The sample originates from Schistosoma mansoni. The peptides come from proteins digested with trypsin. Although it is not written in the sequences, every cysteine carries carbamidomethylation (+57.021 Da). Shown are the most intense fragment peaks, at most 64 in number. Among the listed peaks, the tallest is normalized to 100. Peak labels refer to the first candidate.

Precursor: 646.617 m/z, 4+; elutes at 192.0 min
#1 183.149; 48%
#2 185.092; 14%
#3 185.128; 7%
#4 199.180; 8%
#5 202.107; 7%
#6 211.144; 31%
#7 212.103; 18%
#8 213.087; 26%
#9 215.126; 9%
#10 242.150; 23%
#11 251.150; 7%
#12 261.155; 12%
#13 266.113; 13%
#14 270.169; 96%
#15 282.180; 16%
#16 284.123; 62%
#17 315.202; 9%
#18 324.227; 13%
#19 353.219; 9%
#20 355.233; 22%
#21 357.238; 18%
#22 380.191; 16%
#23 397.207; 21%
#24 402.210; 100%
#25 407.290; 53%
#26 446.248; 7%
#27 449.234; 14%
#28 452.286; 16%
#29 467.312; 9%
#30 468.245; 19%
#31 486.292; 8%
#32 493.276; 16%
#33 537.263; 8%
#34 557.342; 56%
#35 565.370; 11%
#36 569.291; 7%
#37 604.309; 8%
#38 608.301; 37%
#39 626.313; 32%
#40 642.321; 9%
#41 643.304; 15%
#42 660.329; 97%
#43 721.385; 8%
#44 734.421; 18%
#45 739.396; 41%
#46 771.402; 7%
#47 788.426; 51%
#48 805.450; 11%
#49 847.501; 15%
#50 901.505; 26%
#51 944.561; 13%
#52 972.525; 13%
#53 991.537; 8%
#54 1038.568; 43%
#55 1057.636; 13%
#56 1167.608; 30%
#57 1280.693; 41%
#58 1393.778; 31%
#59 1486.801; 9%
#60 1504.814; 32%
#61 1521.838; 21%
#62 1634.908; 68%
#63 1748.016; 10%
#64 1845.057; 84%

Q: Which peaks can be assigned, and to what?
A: y2 = 261.155, y4 = 449.234, y6 = 660.329, y7 = 788.426, y8 = 901.505, y9 = 1038.568, y10 = 1167.608, y11 = 1280.693, y12 = 1393.778, y13 = 1521.838, y14 = 1634.908, y15 = 1748.016, y16 = 1845.057, b2 = 213.087, b3 = 284.123, b4 = 397.207, b5 = 468.245, b6 = 569.291, b7 = 626.313, b8 = 739.396, y6-H2O = 642.321, y6-NH3 = 643.304, y7-NH3 = 771.402, y13-NH3 = 1504.814, b3-H2O = 266.113, b7-H2O = 608.301, b8-H2O = 721.385, a2 = 185.092, int. IP-CO = 183.149, int. AL = 185.128, int. IP = 211.144, int. PN = 212.103, int. LQ = 242.150, int. HI = 251.150, int. PAL = 282.180, int. IPI = 324.227, int. PALA = 353.219, int. ILQ = 355.233, int. LEH = 380.191, int. PILQ = 452.286, int. LLEH = 493.276, int. PILQL = 565.370

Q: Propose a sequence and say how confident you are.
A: DPALATGIPILQLLEHIKPNSTNK
Posterior probability: 0.99
Runners-up: none

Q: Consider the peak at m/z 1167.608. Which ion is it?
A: The identity of the m/z 1167.608 peak is y10: the last 10 residues (EHIKPNSTNK), charge 1+.

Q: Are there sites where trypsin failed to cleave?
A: None were missed.